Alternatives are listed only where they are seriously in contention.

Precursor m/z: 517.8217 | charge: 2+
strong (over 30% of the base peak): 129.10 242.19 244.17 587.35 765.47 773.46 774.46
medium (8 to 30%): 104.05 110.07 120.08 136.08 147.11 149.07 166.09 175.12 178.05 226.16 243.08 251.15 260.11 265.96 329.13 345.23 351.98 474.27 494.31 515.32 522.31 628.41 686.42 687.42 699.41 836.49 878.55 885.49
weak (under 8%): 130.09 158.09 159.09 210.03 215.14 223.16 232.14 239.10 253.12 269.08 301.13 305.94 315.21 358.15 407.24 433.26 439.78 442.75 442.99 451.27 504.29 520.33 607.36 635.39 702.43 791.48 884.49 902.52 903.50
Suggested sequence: [Carbamidomethyl]-VIHLSLAPK (0.85); or another sequence or form (0.15)
Mods: carbamidomethylation on the N-terminus
Chemical formula: C48H83N13O12
Precursor error: +0.4 ppm
Matched intensity: 33%
Cleavages seen: 8 of 8
Taxon: Mus musculus
Fragment annotation:
- y7, 765.47
- a1, 129.10
- y2, 244.17
- a2, 242.19
- y1, 147.11
- imm. H, 110.07
- y6, 628.41
- y5, 515.32
- y8, 878.55
- y2-H2O, 226.16
- y1-NH3, 130.09
- b6-H2O, 702.43
- b7, 791.48
- b4, 520.33
- b3, 407.24
- internal-IHLS, 451.27
- b5, 607.36
- y3, 315.21
- y8^2+, 439.78

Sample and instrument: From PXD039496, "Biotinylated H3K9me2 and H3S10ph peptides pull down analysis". The sample originates from Mus musculus. For digestion, trypsin was used. Mass spectrometer: Orbitrap Fusion Lumos. These are deconvoluted peaks, so an ion of higher charge, the precursor included, can appear at its 1+ m/z.